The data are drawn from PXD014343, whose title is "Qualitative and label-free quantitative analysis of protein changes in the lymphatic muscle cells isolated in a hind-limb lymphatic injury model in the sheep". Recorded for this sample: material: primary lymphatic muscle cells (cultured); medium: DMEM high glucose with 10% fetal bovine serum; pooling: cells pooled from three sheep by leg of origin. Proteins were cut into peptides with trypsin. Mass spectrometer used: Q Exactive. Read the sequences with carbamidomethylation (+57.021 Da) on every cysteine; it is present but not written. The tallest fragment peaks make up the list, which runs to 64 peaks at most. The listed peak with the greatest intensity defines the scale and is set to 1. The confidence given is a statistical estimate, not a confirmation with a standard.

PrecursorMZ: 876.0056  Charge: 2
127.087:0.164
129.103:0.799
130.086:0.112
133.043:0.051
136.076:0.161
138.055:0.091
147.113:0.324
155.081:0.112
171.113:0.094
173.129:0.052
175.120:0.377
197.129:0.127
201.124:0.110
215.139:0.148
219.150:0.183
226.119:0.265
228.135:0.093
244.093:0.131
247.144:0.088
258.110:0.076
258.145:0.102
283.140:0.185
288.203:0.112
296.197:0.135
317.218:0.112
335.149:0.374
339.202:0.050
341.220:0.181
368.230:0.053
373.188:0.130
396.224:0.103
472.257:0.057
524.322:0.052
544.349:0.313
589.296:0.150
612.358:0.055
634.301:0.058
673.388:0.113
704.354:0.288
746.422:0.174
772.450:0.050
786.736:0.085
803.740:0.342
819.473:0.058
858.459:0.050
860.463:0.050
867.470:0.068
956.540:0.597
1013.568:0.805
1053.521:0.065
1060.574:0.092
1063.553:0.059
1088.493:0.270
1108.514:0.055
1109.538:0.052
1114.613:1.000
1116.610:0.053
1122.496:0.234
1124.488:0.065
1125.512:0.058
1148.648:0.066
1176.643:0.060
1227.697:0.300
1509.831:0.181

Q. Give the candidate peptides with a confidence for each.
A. LKGPQITGPSVEGGLGLK - 99%

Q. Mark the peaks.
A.
y(1): 147.113
y(3): 317.218
y(6): 544.349
y(7): 673.388
y(8): 772.450
y(10): 956.540
y(11): 1013.568
y(12): 1114.613
y(13): 1227.697
y(16): 1509.831
y(17)++: 819.473
b(5): 524.322
b(16)++: 746.422
y(1)-H2O: 129.103
y(1)-NH3: 130.086
int. GGL: 228.135
int. EGG: 244.093
int. GPQ: 283.140
int. PQI: 339.202
int. GLGL: 341.220
int. GPQI: 396.224

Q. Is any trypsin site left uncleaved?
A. Yes: after K2 (1 in all).